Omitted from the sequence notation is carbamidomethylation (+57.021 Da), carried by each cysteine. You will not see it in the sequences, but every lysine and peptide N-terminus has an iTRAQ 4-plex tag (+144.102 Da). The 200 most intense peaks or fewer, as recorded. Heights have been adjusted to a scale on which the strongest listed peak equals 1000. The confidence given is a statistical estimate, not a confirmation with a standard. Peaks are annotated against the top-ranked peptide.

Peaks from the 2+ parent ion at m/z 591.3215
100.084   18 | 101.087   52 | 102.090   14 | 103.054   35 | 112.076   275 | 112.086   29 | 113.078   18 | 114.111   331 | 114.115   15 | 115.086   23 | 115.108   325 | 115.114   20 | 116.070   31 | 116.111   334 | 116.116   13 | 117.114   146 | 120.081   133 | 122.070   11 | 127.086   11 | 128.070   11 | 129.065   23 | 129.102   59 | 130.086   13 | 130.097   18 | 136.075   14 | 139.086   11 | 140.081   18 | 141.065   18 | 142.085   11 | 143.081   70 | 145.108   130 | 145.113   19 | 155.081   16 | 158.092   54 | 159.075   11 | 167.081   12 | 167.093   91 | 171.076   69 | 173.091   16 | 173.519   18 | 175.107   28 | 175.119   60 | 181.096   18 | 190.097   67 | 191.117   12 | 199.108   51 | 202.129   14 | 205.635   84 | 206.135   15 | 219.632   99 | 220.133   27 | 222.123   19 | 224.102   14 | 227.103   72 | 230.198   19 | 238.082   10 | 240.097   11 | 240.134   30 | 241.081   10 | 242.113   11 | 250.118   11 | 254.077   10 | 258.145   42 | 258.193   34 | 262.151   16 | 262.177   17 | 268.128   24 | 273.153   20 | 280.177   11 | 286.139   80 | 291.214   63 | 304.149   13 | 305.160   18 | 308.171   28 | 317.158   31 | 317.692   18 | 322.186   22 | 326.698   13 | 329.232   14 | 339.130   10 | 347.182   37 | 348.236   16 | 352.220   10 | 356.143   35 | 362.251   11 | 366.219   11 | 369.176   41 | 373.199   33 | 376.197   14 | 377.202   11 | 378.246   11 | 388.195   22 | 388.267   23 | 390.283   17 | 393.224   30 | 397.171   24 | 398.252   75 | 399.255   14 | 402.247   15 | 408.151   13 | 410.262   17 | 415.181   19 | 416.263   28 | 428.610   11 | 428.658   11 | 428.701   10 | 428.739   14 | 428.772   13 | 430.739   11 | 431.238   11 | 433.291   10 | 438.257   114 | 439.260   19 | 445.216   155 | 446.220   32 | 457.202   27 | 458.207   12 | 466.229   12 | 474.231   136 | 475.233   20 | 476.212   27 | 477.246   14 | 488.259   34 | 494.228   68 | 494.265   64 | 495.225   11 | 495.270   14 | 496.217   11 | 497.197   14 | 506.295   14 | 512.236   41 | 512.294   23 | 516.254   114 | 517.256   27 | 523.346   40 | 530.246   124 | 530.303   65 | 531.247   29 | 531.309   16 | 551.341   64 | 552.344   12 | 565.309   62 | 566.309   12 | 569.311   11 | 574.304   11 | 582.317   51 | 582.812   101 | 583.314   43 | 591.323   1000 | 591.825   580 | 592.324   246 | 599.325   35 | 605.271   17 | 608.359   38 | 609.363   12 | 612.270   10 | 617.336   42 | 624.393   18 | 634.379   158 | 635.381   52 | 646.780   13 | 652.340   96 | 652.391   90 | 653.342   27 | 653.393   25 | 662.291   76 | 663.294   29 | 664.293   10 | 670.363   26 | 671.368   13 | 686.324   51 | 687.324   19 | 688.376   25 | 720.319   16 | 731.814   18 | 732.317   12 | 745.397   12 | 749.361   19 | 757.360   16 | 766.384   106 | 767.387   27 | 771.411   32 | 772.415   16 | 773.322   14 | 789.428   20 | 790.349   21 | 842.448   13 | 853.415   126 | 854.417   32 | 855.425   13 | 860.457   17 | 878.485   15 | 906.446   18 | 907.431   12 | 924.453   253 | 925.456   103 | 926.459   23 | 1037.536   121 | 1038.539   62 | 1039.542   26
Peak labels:
* 175.119 = y(1)
* 322.186 = y(2)
* 393.224 = y(3)
* 565.309 = y(5)
* 652.340 = y(6)
* 766.384 = y(7)
* 853.415 = y(8)
* 924.453 = y(9)
* 258.193 = b(1)
* 329.232 = b(2)
* 416.263 = b(3)
* 530.303 = b(4)
* 617.336 = b(5)
* 688.376 = b(6)
* 789.428 = b(7)
* 860.457 = b(8)
* 158.092 = y(1)-NH3
* 305.160 = y(2)-NH3
* 376.197 = y(3)-NH3
* 477.246 = y(4)-NH3
* 749.361 = y(7)-NH3
* 906.446 = y(9)-H2O
* 907.431 = y(9)-NH3
* 398.252 = b(3)-H2O
* 512.294 = b(4)-H2O
* 599.325 = b(5)-H2O
* 670.363 = b(6)-H2O
* 771.411 = b(7)-H2O
* 842.448 = b(8)-H2O
* 230.198 = a(1)
* 388.267 = a(3)
* 582.317 = precursor-H2O++
* 582.812 = precursor-NH3++
* 591.323 = precursor++
* 112.086 = imm R-NH3
* 120.081 = imm F
* 145.108 = tag ion
* 114.111 = tag reporter
* 114.115 = tag reporter
* 115.108 = tag reporter
* 115.114 = tag reporter
* 116.111 = tag reporter
* 116.116 = tag reporter
* 117.114 = tag reporter
* 399.255 = b(3)-H2O 13C
* 531.309 = b(4) 13C
* 566.309 = y(5) 13C
* 583.314 = precursor-NH3++ 13C
* 591.825 = precursor++ 13C
* 592.324 = precursor++ 13C2
* 653.342 = y(6) 13C
* 671.368 = b(6)-H2O 13C
* 767.387 = y(7) 13C
* 772.415 = b(7)-H2O 13C
* 854.417 = y(8) 13C
* 855.425 = y(8) 13C2
* 925.456 = y(9) 13C
* 926.459 = y(9) 13C2
Candidates:
#1 IASNSATAFR, confident
Elemental formula: C48[13C]3H84N15[15N]O16; Precursor error: -3.2 ppm; Share of listed intensity explained: 53%; Cleavages seen: 9 of 9

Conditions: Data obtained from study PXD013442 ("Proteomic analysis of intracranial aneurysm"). The sample analysed here came from Homo sapiens. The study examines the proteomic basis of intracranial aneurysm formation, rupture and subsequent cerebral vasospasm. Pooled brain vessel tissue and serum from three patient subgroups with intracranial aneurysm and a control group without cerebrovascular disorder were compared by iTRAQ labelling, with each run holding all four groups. Peptides were produced with trypsin as the protease. The instrument in this experiment was LTQ Orbitrap; ions were fragmented by HCD.